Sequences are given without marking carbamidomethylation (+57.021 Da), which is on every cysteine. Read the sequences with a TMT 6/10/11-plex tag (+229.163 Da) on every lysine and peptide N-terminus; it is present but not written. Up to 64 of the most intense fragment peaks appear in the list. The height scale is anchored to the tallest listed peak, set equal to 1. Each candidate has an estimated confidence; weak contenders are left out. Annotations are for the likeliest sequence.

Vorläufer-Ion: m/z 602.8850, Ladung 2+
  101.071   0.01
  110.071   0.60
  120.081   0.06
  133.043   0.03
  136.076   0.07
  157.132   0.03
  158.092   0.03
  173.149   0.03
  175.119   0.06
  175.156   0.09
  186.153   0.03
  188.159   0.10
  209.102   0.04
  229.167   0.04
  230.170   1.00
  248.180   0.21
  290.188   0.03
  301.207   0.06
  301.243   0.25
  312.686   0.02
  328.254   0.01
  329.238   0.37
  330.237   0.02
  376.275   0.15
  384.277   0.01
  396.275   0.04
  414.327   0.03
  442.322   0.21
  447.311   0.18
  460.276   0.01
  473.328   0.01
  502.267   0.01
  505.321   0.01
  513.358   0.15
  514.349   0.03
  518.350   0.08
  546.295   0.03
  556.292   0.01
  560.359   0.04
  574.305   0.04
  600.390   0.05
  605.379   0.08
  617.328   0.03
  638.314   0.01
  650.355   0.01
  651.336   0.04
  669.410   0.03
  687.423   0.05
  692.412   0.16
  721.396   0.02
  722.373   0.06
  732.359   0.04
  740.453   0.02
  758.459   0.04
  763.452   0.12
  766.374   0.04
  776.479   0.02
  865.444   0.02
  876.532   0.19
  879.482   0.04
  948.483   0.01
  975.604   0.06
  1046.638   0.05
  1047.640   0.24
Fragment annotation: {"230.170": "whole tag", "301.243": "a1", "329.238": "b1", "376.275": "y1", "414.327": "a2", "442.322": "b2", "447.311": "y2", "518.350": "y3", "669.410": "b5-H2O", "687.423": "b5", "740.453": "b6-H2O", "758.459": "b6", "763.452": "y6", "876.532": "y7"}
Best match: VISSAAAK
ID confidence: 55%
Alternatives: VISASAAK (40%)
These differ by one swap of neighbours.
Measured neutral mass: 1203.755 Da

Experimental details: In terms of species, the sample is from Felis catus. Sample details: material: serum. The proteins were cleaved with trypsin. The measurements were made on Q Exactive.